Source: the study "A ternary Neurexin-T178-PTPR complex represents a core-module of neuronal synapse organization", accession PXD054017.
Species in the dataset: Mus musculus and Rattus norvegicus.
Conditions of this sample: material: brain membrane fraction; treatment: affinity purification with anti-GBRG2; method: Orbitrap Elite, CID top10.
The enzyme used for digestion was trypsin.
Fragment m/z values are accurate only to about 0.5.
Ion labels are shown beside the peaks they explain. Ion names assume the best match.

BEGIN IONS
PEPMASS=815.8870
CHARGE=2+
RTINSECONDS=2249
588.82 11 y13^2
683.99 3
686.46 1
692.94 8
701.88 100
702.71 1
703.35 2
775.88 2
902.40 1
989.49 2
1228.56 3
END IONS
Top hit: GPYHAMMAARGGGAGAR
Posterior probability: 60%
Also possible: something else (40%)